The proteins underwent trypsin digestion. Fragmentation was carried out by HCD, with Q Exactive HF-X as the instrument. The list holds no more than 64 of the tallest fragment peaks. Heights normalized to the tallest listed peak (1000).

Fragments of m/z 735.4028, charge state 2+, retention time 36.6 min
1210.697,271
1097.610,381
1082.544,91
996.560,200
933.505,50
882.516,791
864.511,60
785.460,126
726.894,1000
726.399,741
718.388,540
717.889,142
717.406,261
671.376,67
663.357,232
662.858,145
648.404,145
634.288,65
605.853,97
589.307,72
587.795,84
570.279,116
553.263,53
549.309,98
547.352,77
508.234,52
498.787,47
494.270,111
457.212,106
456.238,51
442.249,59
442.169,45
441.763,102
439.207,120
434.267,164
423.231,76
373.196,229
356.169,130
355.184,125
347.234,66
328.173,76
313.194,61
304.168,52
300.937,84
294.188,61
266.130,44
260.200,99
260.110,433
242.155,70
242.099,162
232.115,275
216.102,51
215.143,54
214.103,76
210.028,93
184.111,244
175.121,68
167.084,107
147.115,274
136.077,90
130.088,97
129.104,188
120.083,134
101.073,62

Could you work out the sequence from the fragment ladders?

Precursor at m/z 735.4028 and 2+, hence neutral mass 1468.791 Da.

Reading the y ions from the C-terminus, with water plus a proton (19.018) as the start:
y1 147.115: +128.097 = K
y2 260.200: +113.085 = L/I
y3 347.234: +87.034 = S
y4 434.267: +87.033 = S
y5 547.352: +113.085 = L/I
y6 648.404: +101.052 = T
y7 785.460: +137.056 = H
y8 882.516: +97.056 = P
y9 996.560: +114.044 = N
y10 1097.610: +101.050 = T
y11 1210.697: +113.087 = L/I
Remainder from the last y ion to MH+: 259.10 = tentatively C(+57.02) + V, or M + Q, order unknown

b-ion series, N-terminus onward, starting at 1.007 (a proton):
b2 260.110: +259.103 = tentatively C(+57.02) + V, or M + Q, order unknown
b3 373.196: +113.086 = L/I

Putting the steps together: <gap 259.103>LTNPHTLSSLK. This is not a full sequence. Each L may be isoleucine.

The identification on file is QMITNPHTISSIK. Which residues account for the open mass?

259.103: QM, 259.099 by calculation
Calculated mass 1468.771 Da; observed 1468.791 Da.

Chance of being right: 99%
Peak identities:
* 726.894 = parent-17(2+)
* 882.516 = y8
* 726.399 = parent-18(2+)
* 260.110 = b2
* 1097.610 = y10
* 232.115 = a2
* 147.115 = y1
* 1210.697 = y11
* 663.357 = y12-17(2+) isotope
* 373.196 = b3
* 996.560 = y9
* 129.104 = y1-18
* 434.267 = y4
* 242.099 = b2-18
* 648.404 = y6
* 662.858 = y12-17(2+)
* 356.169 = b3-17
* 785.460 = y7
* 355.184 = b3-18
* 570.279 = b5-18
* 441.763 = y8(2+)
* 260.200 = y2
* 549.309 = y10(2+)
* 130.088 = y1-17
* 605.853 = y11(2+)
* 547.352 = y5
* 671.376 = y12(2+)
* 347.234 = y3
* 101.073 = a1
* 864.511 = y8-18
* 215.143 = int. IT
* 216.102 = int. TN
* 456.238 = b4-18
* 498.787 = y9(2+)